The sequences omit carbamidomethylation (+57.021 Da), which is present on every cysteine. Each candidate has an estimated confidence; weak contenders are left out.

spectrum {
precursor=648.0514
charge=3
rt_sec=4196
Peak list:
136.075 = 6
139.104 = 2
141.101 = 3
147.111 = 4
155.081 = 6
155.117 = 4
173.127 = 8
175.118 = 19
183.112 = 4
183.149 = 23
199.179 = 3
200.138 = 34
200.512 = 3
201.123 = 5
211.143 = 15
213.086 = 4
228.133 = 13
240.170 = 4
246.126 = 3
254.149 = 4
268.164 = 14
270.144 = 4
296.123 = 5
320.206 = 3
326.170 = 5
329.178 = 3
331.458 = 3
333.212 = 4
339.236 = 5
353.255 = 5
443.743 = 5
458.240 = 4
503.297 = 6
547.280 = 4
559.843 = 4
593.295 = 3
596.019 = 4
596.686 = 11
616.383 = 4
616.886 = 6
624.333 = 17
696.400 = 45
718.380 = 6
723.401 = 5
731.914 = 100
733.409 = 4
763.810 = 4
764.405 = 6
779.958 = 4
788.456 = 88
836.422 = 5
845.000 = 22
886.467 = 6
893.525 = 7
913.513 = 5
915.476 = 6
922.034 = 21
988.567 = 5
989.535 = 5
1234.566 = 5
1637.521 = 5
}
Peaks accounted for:
155.081: int(GP)
175.118: y1
183.149: int(PL-CO)
200.138: y3-NH3^2+
211.143: int(PL)
254.149: b3
268.164: int(GPL)
458.240: int(LLAC)
503.297: y8^2+
559.843: y9^2+
596.019: y15^3+
616.383: y10^2+
616.886: y10^2+ isotope
696.400: y11^2+
723.401: y12-NH3^2+
731.914: y12^2+
788.456: y13^2+
845.000: y14^2+
893.525: y15^2+
913.513: y16-NH3^2+
922.034: y16^2+
988.567: y8-NH3
Best hit: VGPLLACIIGTQFRKLR, 0.99
Mods: only the fixed ones
Calculated monoisotopic mass: 1941.1346 Da
Share of listed intensity explained: 69%
Bonds covered: 10 of 16
Source protein: Myeloperoxidase (MPO, P05164)
Taxon: Homo sapiens
Neutral mass: 1941.132 Da

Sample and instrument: The specimen is from Homo sapiens. Conditions of this sample: material: urine; method: MStern blot, Q Exactive, 75 min gradient, DDA. The protein sample was treated with trypsin for digestion. MS/MS fragmentation: HCD.